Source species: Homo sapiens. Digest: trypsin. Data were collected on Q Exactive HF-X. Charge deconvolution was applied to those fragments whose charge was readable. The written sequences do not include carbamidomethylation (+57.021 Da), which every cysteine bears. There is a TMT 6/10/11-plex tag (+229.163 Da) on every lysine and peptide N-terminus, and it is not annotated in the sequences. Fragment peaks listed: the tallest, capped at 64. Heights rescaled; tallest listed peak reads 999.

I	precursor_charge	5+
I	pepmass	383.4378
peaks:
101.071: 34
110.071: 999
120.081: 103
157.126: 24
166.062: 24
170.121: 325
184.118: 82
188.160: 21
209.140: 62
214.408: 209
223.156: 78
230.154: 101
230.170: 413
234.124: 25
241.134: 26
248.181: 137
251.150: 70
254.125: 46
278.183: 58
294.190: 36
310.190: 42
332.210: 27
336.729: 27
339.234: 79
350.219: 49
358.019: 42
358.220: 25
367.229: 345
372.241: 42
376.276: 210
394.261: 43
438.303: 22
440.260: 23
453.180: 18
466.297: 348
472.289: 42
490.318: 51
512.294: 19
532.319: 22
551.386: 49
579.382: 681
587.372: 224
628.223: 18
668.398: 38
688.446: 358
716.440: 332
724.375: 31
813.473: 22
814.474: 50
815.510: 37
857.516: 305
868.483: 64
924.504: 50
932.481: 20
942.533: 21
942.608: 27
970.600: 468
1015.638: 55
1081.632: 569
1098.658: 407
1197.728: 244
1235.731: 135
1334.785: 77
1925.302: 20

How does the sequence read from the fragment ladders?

The neutral mass is 1912.153 Da for the 5+ precursor at m/z 383.4378.

y ions read from the C-terminal end; the starting point is water plus a proton (19.018):
y1 376.276: +357.258 = K(+229.16)
y2 490.318: +114.042 = N
y3 587.372: +97.054 = P
y5 857.516: +270.144 = perhaps N + R (order unknown)
y6 970.600: +113.084 = L/I
y7 1098.658: +128.058 = Q
y8 1197.728: +99.070 = V
y9 1334.785: +137.057 = H
The last y ion falls 578.37 short of MH+, which corresponds to an open gap

In the b series, reading runs from the N-terminus and begins at a proton (1.007):
b1 367.229: +366.222 = H with the terminal +229.16
b2 466.297: +99.068 = V
b3 579.382: +113.085 = L/I
b4 716.440: +137.058 = H
b5 815.510: +99.070 = V

Partial sequence: HVLHVQL<270.144>PNK. L stands for leucine or isoleucine, which have the same mass.

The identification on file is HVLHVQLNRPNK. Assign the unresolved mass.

The gap of 270.144 is NR, calculated 270.144.
The peptide's calculated mass is 1912.152 Da.

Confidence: confident
Ions assigned:
m/z 101.07: Q immonium
m/z 110.07: H immonium
m/z 184.12: b(1) 2+
m/z 223.16: int. LH-CO
m/z 230.17: whole tag
m/z 251.15: int. LH
m/z 294.19: y(3) 2+
m/z 339.23: a(1)
m/z 350.22: int. VLH
m/z 367.23: b(1)
m/z 372.24: y(4) 2+
m/z 376.28: y(1)
m/z 438.30: a(2)
m/z 466.30: b(2)
m/z 472.29: b(6) 2+
m/z 490.32: y(2)
m/z 512.29: int. QLNR
m/z 551.39: a(3)
m/z 579.38: b(3)
m/z 587.37: y(3)
m/z 688.45: a(4)
m/z 716.44: b(4)
m/z 815.51: b(5)
m/z 857.52: y(5)
m/z 970.60: y(6)
m/z 1081.63: y(7)-NH3
m/z 1098.66: y(7)
m/z 1197.73: y(8)
m/z 1334.79: y(9)